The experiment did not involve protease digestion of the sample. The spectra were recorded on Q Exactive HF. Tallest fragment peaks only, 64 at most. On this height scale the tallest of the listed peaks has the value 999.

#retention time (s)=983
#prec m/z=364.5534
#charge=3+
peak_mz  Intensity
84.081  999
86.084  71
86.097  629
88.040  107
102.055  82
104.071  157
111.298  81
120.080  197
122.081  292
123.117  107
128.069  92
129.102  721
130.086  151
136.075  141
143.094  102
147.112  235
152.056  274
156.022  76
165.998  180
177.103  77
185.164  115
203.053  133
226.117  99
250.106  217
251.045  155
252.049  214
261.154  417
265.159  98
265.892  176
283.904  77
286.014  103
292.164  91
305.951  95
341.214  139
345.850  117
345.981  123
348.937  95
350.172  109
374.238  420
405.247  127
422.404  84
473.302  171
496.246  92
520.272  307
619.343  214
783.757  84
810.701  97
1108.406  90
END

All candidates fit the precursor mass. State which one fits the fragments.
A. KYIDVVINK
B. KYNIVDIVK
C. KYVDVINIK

A, which is KYIDVVINK. Number of matched b and y ions: 8 for A, 2 for B and 3 for C.

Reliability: high, 99%
Explained peaks: 84.081: K-NH3 immonium, 86.097: L/I immonium, 88.040: D immonium, 129.102: y1-H2O, 130.086: y1-NH3, 136.075: Y immonium, 147.112: y1, 261.154: y2, 292.164: b2, 374.238: y3, 405.247: b3, 473.302: y4, 520.272: b4, 619.343: b5